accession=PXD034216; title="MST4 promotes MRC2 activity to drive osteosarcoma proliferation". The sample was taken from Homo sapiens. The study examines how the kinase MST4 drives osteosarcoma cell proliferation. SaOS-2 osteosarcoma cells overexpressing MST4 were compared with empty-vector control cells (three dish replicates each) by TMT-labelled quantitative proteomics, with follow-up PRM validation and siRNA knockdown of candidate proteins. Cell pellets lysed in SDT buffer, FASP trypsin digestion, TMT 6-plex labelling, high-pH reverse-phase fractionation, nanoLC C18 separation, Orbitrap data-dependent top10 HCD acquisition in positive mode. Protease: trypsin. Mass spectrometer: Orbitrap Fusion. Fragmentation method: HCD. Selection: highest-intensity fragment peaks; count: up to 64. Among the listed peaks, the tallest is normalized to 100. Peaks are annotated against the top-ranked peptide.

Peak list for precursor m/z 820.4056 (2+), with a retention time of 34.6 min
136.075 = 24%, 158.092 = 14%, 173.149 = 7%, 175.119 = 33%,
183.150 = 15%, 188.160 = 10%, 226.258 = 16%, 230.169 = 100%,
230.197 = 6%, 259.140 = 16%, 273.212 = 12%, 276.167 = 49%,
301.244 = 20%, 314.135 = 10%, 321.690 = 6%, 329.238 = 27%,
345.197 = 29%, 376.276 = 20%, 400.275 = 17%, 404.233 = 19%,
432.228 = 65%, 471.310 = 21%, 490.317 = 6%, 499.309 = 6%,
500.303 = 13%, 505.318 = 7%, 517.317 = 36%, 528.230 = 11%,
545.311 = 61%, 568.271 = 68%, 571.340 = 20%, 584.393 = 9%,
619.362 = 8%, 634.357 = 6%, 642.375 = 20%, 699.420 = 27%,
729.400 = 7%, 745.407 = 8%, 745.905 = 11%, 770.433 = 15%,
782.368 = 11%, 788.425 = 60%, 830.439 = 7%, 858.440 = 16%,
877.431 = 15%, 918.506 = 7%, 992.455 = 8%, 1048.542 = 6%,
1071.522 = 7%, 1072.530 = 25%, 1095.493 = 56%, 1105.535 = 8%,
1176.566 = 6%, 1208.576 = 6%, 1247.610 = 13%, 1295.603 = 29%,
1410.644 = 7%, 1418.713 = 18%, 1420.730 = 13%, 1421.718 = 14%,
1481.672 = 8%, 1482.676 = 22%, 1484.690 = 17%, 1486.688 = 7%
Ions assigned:
- 175.119: y_1 +R
- 276.167: y_2 +T
- 568.271: y_4 +YE
- 782.368: y_6 +VD
- 1095.493: y_9 +PSE
- 1208.576: y_10 +I
- 1295.603: y_11 +S
- 345.197: b_1 +(+229.16)-D
- 432.228: b_2 +S
- 545.311: b_3 +I
- 729.400: b_5 +PS
- 858.440: b_6 +E
- 1072.530: b_8 +VD
- 158.092: y_1-NH3
- 259.140: y_2-NH3
- 404.233: a_2
- 517.317: a_3
- 830.439: a_6
- 314.135: int. PSE
- 528.230: int. PSEVD
- 136.075: imm. Y
- 230.169: cleaved tag
Proposed peptide: (+229.16)-DSIPSEVDYETR
Posterior probability: 99%
Elemental formula: C67[13C]4H111N16[15N]O27
Calculated mass: 1638.7940 Da
Matched intensity: 55%
Backbone bonds with an ion: 8 of 11
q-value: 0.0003
Organism: Homo sapiens
Measured neutral mass: 1638.797 Da
Order not fixed by the main ion series: P4-S5, V7-D8, Y9-E10